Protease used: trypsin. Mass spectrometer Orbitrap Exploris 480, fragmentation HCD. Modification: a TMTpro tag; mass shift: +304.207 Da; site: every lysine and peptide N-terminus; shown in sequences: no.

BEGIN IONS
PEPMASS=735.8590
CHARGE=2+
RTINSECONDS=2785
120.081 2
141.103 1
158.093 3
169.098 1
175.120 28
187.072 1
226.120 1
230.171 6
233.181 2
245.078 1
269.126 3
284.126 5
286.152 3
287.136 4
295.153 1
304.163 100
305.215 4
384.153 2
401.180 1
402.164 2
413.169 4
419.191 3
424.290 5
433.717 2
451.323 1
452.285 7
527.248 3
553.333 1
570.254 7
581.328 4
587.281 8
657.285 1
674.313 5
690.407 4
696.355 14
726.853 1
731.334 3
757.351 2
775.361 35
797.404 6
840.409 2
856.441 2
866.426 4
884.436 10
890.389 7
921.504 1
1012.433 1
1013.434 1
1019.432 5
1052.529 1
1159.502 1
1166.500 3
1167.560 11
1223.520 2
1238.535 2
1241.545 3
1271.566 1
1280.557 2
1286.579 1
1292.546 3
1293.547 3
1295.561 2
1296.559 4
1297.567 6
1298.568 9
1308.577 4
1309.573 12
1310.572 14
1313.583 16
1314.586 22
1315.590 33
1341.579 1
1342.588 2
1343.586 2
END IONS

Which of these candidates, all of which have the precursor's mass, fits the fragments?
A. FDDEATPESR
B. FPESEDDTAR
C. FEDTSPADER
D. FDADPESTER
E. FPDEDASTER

Option C. Matched b and y fragment ions: 4 for A, 3 for B, 15 for C, 5 for D and 5 for E.

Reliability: firm, 99%
Peaks accounted for:
175.120 y1
304.163 y2
419.191 y3
587.281 y5
674.313 y6
775.361 y7
890.389 y8
1019.432 y9
452.285 b1
581.328 b2
696.355 b3
797.404 b4
884.436 b5
1052.529 b7
1167.560 b8
158.093 y1-NH3
286.152 y2-H2O
287.136 y2-NH3
401.180 y3-H2O
402.164 y3-NH3
570.254 y5-NH3
657.285 y6-NH3
757.351 y7-H2O
866.426 b5-H2O
424.290 a1
553.333 a2
856.441 a5
726.853 precursor-H2O++
141.103 int PA-CO
169.098 int PA
187.072 int AD
245.078 int ED
284.126 int PAD
413.169 int PADE
120.081 Imm-F
305.215 intact tag